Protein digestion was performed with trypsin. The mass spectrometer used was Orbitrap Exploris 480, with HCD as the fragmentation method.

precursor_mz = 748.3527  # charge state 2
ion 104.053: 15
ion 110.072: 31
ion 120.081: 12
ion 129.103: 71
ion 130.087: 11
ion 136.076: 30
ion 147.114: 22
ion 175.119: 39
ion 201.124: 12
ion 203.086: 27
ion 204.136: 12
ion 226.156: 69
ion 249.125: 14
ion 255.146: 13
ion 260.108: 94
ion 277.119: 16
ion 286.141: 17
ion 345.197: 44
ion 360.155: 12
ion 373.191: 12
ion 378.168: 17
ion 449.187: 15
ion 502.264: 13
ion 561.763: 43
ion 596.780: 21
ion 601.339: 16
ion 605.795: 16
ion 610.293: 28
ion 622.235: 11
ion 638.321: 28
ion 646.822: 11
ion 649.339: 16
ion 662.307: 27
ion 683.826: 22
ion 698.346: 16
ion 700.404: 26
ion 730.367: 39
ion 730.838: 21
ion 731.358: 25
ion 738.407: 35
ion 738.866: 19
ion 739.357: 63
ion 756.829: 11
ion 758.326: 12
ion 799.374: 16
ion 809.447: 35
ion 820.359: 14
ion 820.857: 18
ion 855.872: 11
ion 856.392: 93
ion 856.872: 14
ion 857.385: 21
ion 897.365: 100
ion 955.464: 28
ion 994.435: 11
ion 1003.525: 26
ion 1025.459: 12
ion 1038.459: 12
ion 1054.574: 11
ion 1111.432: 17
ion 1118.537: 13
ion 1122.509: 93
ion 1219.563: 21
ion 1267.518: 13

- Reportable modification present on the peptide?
  No reportable modification.

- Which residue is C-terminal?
  Arginine, i.e. R.

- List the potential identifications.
  FETYVGHEVGSDR
Certainty: 0.99

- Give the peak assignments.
  - imm H, 110.072
- imm F, 120.081
- imm Y, 136.076
- y1, 175.119
- a2, 249.125
- b2, 277.119
- internal EVG, 286.141
- b3-18, 360.155
- b3, 378.168
- y11(2+), 610.293
- y6, 662.307
- y7, 799.374
- y8, 856.392
- y9, 955.464
- y10, 1118.537
- y11, 1219.563